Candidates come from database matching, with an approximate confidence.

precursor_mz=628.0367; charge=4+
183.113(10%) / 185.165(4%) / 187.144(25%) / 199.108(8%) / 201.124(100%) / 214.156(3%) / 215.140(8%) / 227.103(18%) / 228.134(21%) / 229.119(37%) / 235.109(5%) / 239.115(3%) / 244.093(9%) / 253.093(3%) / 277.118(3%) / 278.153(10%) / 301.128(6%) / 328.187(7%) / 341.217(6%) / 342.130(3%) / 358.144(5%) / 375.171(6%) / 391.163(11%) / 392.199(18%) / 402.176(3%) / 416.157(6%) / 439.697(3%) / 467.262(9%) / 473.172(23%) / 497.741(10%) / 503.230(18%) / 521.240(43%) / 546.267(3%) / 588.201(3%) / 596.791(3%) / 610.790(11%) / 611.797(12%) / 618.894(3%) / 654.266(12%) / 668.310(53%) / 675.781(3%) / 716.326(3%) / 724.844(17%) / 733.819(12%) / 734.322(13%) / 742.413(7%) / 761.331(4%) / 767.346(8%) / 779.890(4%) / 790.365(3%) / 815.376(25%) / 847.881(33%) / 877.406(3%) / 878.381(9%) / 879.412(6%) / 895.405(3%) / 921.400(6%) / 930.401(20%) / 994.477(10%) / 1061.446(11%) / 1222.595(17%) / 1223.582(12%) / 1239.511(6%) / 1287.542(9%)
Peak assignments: 278.153 -> y2 | 392.199 -> y3 | 521.240 -> y4 | 668.310 -> y5 | 815.376 -> y6 | 930.401 -> y7 | 1061.446 -> y8 | 1287.542 -> y10 | 229.119 -> b2 | 328.187 -> b3 | 1222.595 -> b10 | 611.797 -> b10^2 | 724.844 -> b12^2 | 790.365 -> b13^2 | 847.881 -> b14^2 | 375.171 -> y3-NH3 | 503.230 -> y4-H2O | 716.326 -> b12-NH3^2 | 201.124 -> a2 | 187.144 -> internal LT-CO | 199.108 -> internal PE-CO | 215.140 -> internal LT | 227.103 -> internal PE | 228.134 -> internal VQ | 239.115 -> internal TH | 244.093 -> internal EN | 253.093 -> internal HD | 277.118 -> internal FE | 301.128 -> internal HY | 341.217 -> internal LVQ | 342.130 -> internal DPE | 358.144 -> internal PEM | 391.163 -> internal FEN | 402.176 -> internal THY | 416.157 -> internal YHD | 473.172 -> internal DPEM
Peptide matches: {"DLVQLTHYHDPEMDFFENMK": 0.99}
Molecular formula: C112H161N27O35S2; Intensity explained: 76%; Protein: Small subunit processome component 20 homolog (UTP20, O75691); Protein positions: 1560-1579; Neutral mass: 2508.118 Da; Order not shown by the fragments: D1-L2, Q4-D10, P11-E12, M19-K20

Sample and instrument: Sample source (organism): Homo sapiens. Experimental condition: treatment: SP1 motif DNA; method: label-free; digestion: trypsin and LysC. The protease used was trypsin. For these spectra the fragmentation method was HCD.